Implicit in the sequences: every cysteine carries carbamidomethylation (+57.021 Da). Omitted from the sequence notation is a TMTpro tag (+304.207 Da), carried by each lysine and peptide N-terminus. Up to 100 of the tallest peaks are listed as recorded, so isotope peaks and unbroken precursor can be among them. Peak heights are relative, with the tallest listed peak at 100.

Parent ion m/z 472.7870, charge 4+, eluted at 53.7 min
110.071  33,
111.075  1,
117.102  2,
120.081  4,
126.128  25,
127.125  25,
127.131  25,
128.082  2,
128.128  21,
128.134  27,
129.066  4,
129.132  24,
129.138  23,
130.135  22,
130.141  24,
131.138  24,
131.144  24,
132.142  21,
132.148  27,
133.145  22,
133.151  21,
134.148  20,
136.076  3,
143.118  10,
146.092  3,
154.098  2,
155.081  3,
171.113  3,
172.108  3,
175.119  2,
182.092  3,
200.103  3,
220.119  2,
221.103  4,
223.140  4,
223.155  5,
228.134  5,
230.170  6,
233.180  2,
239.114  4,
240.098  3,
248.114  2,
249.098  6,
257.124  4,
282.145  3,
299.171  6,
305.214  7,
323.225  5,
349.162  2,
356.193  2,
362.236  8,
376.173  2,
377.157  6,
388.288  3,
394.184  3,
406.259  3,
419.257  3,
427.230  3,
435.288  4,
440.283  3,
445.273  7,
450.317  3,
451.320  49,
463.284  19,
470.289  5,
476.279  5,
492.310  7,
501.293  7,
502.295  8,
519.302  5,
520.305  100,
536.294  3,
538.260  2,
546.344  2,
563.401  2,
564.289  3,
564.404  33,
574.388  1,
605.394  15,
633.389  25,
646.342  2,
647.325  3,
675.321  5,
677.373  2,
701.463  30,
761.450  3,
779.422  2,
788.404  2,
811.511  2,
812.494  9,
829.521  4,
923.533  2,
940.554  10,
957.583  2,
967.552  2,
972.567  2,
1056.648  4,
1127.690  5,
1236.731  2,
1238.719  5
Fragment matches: 110.071 = imm(H); 111.075 = imm(H) M+1; 126.128 = reporter ion; 127.125 = reporter ion; 127.131 = reporter ion; 128.128 = reporter ion; 128.134 = reporter ion; 129.132 = reporter ion; 129.138 = reporter ion; 130.135 = reporter ion; 130.141 = reporter ion; 131.138 = reporter ion; 131.144 = reporter ion; 132.142 = reporter ion; 132.148 = reporter ion; 133.145 = reporter ion; 133.151 = reporter ion; 134.148 = reporter ion; 143.118 = int(GL-CO); 171.113 = int(GL); 172.108 = int(QA-CO); 200.103 = int(QA); 228.134 = int(VQ); 257.124 = int(QQ); 299.171 = int(GLQ); 305.214 = cleaved tag; 356.193 = int(VQQ); 362.236 = b1; 394.184 = int(QQH); 419.257 = y8 3+; 427.230 = int(QAVQ); 435.288 = a2; 445.273 = b2-H2O; 451.320 = y1; 463.284 = b2; 492.310 = a3; 502.295 = b3-H2O; 520.305 = b3; 564.404 = y2; 605.394 = a4; 633.389 = b4; 701.463 = y3; 761.450 = b5; 811.511 = y4-H2O; 812.494 = y4-NH3; 829.521 = y4; 940.554 = y5-NH3; 957.583 = y5; 1056.648 = y6; 1127.690 = y7; 1238.719 = y8-NH3
Peptide: GTGLQAVQQHIK
Confidence: 0.99
Chemical formula: C71[13C]14H144N20[15N]4O23 | Calculated mass: 1887.1187 Da | Precursor error: +0.1 ppm | Explained intensity: 84% | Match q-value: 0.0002 | Measured neutral mass: 1887.119 Da | Order not shown by the fragments: none

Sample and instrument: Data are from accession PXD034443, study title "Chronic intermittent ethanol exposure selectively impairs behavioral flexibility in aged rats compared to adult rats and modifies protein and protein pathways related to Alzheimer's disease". Sample: Rattus norvegicus. Recorded for this sample: material: hippocampus; time: young adult (8 weeks old at start); tmt mix: ethanol gavage and water gavage rats; fraction: 9. The digest was prepared with trypsin. Spectra were acquired on Q Exactive HF.